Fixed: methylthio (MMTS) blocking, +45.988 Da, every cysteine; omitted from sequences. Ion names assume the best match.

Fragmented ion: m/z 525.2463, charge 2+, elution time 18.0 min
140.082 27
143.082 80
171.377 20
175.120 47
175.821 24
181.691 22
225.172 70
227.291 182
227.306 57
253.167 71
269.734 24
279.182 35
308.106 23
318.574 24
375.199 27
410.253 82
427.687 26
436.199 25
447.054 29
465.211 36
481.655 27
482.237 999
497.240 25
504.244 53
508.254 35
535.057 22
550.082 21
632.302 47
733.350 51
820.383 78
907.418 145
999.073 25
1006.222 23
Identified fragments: 175.120 [y1]; 375.199 [y3]; 504.244 [y4]; 632.302 [y5]; 733.350 [y6]; 820.383 [y7]; 907.418 [y8]; 143.082 [b2]
Peptide: AASSTQEAER
Confidence: 99%
Chemical formula: C40H68N14O19
Calculated monoisotopic mass: 1048.4785 Da
Precursor error: -0.4 ppm
Backbone bonds with an ion: 7 of 9
Measured neutral mass: 1048.478 Da
Order taken from the database: A8-E9

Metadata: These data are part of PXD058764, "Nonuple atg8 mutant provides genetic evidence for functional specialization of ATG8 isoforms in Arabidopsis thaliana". The analysed material came from Arabidopsis thaliana. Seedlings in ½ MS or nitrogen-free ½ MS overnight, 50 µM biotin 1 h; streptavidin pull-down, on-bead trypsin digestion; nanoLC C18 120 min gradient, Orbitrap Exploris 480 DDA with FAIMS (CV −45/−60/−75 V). Sample details: strain: Col-0; material: seedlings, 7-day-old; extract: streptavidin pull-down of biotinylated proteins, on-bead trypsin digest. Enzyme: trypsin. MS2 spectra: HCD, acquired on Orbitrap Exploris 480.